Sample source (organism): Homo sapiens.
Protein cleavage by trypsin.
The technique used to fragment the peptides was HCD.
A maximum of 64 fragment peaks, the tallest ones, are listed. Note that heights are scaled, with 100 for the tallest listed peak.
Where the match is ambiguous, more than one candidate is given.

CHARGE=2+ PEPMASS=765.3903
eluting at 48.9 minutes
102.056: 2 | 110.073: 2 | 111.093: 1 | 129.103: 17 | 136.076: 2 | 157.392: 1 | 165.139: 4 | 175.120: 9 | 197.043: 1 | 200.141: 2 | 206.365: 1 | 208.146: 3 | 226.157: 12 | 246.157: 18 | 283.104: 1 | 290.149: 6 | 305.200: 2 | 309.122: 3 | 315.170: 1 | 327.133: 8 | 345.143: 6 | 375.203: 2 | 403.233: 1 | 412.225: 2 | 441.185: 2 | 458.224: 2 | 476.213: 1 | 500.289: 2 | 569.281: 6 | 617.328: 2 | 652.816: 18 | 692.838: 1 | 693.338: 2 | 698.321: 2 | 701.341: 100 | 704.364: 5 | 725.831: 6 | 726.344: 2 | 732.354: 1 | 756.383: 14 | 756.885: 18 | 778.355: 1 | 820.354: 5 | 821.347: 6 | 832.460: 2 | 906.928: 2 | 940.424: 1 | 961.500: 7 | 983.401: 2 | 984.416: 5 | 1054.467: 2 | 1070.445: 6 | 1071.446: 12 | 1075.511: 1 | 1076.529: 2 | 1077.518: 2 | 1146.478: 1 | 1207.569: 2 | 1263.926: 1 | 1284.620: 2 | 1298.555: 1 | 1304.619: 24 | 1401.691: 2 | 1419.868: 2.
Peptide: KPPMDEKSLEEAR [0.99]
Mods: none; Theoretical neutral mass: 1528.7555 Da; Backbone bonds with an ion: 11 of 12; Residues the ladder does not order: L9-E10
Fragment assignments:
- y1 +R, 175.120
- y2 +A, 246.157
- y3 +E, 375.203
- y5 +LE, 617.328
- y6 +S, 704.364
- y7 +K, 832.460
- y8 +E, 961.500
- y9 +D, 1076.529
- y10 +M, 1207.569
- y11 +P, 1304.619
- y11 2+, 652.816
- y12 2+ +P, 701.341
- b2 +KP, 226.157
- b5 +PMD, 569.281
- b6 +E, 698.321
- b11, 1284.620
- b2-H2O, 208.146
- b3-H2O, 305.200
- precursor-H2O 2+, 756.383
- int(PPMD), 441.185
- Imm-E, 102.056
- precursor-H2O 2+ iso1, 756.885